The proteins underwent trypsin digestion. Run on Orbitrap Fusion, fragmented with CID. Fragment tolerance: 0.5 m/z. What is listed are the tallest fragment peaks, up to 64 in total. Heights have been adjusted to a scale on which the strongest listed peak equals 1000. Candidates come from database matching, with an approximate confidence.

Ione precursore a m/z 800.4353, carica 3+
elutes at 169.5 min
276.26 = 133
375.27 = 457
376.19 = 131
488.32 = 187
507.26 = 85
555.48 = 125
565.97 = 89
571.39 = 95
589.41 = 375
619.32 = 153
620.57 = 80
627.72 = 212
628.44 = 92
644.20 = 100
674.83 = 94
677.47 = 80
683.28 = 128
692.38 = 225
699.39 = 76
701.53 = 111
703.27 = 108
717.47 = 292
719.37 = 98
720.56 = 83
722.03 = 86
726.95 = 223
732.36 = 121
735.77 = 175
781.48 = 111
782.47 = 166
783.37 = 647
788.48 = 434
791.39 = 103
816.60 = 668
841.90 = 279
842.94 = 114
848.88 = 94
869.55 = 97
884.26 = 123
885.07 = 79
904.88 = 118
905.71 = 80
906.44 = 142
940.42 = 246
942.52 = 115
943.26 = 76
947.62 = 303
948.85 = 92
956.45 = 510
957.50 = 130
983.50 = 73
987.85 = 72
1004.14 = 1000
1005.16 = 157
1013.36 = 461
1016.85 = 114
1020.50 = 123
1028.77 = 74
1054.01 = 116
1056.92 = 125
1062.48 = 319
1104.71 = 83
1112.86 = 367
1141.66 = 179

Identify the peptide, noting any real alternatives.
TGGQTQAGQLAQLESLVQTLVTR
Assignment confidence: very strong

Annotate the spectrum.
1004.14 → b20-H2O²⁺
816.60 → y7
783.37 → b16-H2O²⁺
956.45 → b19²⁺
1013.36 → b20²⁺
375.27 → y3
589.41 → y5
1062.48 → b21²⁺
947.62 → b19-H2O²⁺
717.47 → y6
841.90 → b17²⁺
692.38 → b14²⁺
726.95 → b15-H2O²⁺
488.32 → y4
1141.66 → b12
276.26 → y2
376.19 → y3 iso1
683.28 → b8-H2O or b14-H2O²⁺
942.52 → b10
571.39 → b12²⁺ or y5-H2O
507.26 → b11²⁺
699.39 → y6-H2O
1028.77 → y19²⁺

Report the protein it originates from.
Uncharacterized protein (PAPYR_9687, A0ABQ8U7T9), residues 422 to 444.

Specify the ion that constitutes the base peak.
The peak at m/z 1004.14 is the ion b20-H2O²⁺, which here means the first 20 residues (TGGQTQAGQLAQLESLVQTL), charge 2+ after loss of water.

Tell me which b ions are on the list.
b10, b11, b12, b14, b17, b19, b20 and b21.